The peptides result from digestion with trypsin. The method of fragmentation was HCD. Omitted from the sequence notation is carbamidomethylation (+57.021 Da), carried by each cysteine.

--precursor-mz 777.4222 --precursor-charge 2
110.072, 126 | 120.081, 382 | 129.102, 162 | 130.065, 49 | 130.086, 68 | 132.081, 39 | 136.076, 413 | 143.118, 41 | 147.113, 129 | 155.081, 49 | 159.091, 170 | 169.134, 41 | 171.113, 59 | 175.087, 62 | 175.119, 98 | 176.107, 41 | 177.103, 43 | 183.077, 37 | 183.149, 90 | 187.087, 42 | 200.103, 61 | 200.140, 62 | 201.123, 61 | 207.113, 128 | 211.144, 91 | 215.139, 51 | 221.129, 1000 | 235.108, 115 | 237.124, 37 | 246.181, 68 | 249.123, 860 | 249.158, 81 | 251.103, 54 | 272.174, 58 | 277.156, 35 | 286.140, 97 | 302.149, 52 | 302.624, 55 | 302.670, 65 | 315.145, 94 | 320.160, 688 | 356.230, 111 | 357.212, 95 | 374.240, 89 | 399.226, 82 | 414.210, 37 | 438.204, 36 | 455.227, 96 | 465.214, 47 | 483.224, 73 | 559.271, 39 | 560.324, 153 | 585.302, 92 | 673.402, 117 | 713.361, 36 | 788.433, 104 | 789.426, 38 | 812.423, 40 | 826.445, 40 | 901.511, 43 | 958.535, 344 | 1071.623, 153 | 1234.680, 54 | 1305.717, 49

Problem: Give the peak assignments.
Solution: y1 (147.113), y2 (246.181), y3 (374.240), y4 (560.324), y5 (673.402), y6 (788.433), y7 (901.511), y8 (958.535), y9 (1071.623), y10 (1234.680), y11 (1305.717), b2 (249.123), b3 (320.160), b4 (483.224), y1-H2O (129.102), y1-NH3 (130.086), y3-H2O (356.230), y3-NH3 (357.212), b3-H2O (302.149), b4-H2O (465.214), a2 (221.129), a4 (455.227), internal-IG-CO (143.118), internal-IG (171.113), internal-AY-CO (207.113), internal-AY (235.108), internal-YI-CO (249.158), internal-YI (277.156), internal-GLD (286.140), internal-WQ (315.145), internal-IGLD (399.226), Imm-F (120.081), Imm-Y (136.076), Imm-W (159.091)

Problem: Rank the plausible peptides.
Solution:
  TFAYIGLDLWQVK (0.99)

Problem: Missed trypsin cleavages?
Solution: It has none.